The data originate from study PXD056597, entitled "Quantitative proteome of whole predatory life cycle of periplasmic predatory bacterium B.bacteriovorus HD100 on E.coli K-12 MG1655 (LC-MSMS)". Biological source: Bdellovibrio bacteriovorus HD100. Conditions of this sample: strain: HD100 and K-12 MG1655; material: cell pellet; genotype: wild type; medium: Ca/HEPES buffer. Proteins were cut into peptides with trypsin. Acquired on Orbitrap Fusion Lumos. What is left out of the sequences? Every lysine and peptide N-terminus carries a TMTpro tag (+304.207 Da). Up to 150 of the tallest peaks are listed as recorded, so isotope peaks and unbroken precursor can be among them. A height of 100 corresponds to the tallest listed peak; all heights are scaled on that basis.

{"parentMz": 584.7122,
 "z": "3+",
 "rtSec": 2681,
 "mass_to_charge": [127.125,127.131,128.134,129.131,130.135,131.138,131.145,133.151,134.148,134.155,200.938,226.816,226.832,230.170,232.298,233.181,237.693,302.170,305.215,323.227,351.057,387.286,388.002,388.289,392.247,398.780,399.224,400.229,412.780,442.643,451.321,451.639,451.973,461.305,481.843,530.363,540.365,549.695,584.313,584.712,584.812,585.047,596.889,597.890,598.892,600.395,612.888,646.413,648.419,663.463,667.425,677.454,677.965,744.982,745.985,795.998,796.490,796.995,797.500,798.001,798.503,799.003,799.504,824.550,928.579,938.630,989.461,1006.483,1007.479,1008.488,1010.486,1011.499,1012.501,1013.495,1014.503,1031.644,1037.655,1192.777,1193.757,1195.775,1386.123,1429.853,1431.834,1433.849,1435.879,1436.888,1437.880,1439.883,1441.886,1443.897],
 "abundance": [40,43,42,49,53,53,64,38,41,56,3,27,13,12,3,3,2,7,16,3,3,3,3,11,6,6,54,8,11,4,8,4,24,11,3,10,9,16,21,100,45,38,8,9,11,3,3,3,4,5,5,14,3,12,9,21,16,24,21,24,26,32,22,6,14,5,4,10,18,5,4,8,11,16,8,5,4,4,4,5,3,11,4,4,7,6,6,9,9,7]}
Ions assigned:
127.125,tag reporter
127.131,tag reporter
128.134,tag reporter
129.131,tag reporter
130.135,tag reporter
131.138,tag reporter
131.145,tag reporter
133.151,tag reporter
134.148,tag reporter
134.155,tag reporter
302.170,y3
305.215,cleaved tag
392.247,b1
399.224,y4
400.229,y4+i
412.780,b2^2
461.305,b3^2
584.712,parent^3
585.047,parent^3+i
677.454,b4^2
824.550,b2
928.579,y6
Possible sequences:
* SKPKPPVS, 0.95
Modifications: only the fixed ones | Molecular formula: C62[13C]21H141N13[15N]6O20 | Calculated monoisotopic mass: 1751.1127 Da | Intensity explained: 53% | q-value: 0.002 | Protein match: NADH:ubiquinone reductase (non-electrogenic) (ndh, Q6MQX0) | Residues: 422-429 | Organism: Bdellovibrio bacteriovorus | Residues the ladder does not order: P6-S8